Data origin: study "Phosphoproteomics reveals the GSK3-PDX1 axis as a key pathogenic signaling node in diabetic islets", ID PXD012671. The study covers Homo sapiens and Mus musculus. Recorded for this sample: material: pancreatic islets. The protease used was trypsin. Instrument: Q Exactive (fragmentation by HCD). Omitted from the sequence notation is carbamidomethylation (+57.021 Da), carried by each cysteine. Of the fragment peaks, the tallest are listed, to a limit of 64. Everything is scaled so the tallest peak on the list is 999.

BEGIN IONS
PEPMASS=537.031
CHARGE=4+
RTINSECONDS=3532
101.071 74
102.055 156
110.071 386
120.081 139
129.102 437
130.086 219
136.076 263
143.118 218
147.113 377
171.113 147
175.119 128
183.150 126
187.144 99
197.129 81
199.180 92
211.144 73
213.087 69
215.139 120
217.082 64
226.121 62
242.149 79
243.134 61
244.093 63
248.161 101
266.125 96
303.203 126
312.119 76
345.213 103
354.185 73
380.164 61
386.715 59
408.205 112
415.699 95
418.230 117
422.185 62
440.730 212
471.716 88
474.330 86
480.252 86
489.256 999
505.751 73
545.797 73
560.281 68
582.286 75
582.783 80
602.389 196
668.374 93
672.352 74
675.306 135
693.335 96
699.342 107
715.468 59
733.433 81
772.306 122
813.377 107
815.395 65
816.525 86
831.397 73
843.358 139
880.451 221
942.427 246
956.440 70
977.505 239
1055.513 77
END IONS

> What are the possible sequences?
* VANREENEILPPDHLN[Deamidated]GVK: almost certain

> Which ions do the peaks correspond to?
{"y9²⁺": 489.26, "y1-H2O": 129.10, "immonium H": 110.07, "y1": 147.11, "b8": 942.43, "y9": 977.51, "y8": 880.45, "y1-NH3": 130.09, "a2": 143.12, "y8²⁺": 440.73, "immonium E": 102.06, "b2": 171.11, "internal PPDHLN[Deamidated]": 675.31, "internal LP-CO": 183.15, "y3": 303.20, "internal EI-CO": 215.14, "y4": 418.23, "b6": 699.34, "b7": 813.38, "y6": 668.37, "b8²⁺": 471.72, "y9-H2O²⁺": 480.25, "b9": 1055.51, "internal LP": 211.14, "y10²⁺": 545.80, "internal PD": 213.09, "internal PPDHL": 560.28, "internal EN": 244.09, "internal EI": 243.13}

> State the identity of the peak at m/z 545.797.
m/z 545.797: y10²⁺, the last 10 residues (LPPDHLNGVK), charge 2+.